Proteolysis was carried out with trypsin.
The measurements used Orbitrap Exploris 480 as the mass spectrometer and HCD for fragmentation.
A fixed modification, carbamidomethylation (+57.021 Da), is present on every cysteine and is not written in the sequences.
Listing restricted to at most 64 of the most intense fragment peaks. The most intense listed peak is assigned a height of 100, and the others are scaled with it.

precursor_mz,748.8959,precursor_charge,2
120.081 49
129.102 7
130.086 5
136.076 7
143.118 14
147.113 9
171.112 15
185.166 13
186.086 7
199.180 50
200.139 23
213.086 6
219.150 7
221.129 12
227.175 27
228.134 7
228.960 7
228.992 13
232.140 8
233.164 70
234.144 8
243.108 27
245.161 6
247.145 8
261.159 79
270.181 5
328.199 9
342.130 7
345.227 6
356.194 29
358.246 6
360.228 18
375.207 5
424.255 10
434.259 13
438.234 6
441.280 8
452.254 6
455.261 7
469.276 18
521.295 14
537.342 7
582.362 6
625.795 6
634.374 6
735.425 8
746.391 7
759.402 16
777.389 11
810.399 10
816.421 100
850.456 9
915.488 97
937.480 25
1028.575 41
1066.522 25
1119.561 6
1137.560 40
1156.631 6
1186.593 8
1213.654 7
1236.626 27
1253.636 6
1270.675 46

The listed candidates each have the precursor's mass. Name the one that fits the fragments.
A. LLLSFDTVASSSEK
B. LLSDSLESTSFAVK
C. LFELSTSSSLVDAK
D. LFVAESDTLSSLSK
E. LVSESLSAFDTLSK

D - LFVAESDTLSSLSK.

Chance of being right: 99%
Ion assignments:
120.081,F immonium
129.102,y(1)-H2O
130.086,y(1)-NH3
147.113,y(1)
233.164,a(2)
234.144,y(2)
261.159,b(2)
360.228,b(3)
434.259,y(4)
521.295,y(5)
634.374,y(6)
735.425,y(7)
850.456,y(8)
937.480,y(9)
1066.522,y(10)
1119.561,y(11)-H2O
1137.560,y(11)
1236.626,y(12)
Apparently also in the isolation window: ILGGQIVGGEEVLGR (2+), giving b(2) 227.175, y(2) 232.140, b(5) 469.276, b(6) 582.362, y(7) 759.402, y(8) 816.421, y(9) 915.488, y(10) 1028.575, y(11) 1156.631, y(12) 1213.654, y(13) 1270.675